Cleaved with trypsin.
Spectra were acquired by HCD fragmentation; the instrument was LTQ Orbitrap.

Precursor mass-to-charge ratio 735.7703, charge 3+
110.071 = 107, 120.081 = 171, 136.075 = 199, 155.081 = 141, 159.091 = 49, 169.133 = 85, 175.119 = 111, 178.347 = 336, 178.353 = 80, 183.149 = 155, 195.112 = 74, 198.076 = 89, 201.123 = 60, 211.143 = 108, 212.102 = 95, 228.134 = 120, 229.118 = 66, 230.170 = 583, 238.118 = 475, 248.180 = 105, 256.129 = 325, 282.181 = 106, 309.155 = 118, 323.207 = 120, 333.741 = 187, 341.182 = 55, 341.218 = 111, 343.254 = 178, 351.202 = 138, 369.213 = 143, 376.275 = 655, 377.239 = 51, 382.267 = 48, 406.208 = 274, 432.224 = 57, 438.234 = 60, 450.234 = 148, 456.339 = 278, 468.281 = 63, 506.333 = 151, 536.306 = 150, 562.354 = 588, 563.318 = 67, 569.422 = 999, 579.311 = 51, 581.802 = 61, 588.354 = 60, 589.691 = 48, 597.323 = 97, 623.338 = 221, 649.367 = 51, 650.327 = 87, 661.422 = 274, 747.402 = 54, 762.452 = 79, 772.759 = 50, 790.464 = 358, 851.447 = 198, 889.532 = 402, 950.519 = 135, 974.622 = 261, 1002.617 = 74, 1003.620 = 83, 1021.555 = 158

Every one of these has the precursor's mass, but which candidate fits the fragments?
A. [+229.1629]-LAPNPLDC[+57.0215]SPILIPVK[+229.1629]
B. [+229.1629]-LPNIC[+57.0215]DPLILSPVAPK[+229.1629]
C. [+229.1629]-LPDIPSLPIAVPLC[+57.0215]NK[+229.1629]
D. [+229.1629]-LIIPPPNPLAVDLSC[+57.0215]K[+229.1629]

[+229.1629]-LIIPPPNPLAVDLSC[+57.0215]K[+229.1629], candidate D.

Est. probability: 99%
Fragment ions:
- 230.170: whole tag
- 282.181: internal PLA
- 309.155: internal PPN
- 343.254: b1
- 376.275: y1
- 406.208: internal PPPN
- 456.339: b2
- 536.306: y2
- 569.422: b3
- 623.338: y3
- 851.447: y5
- 950.519: y6
- 974.622: b7
- 1021.555: y7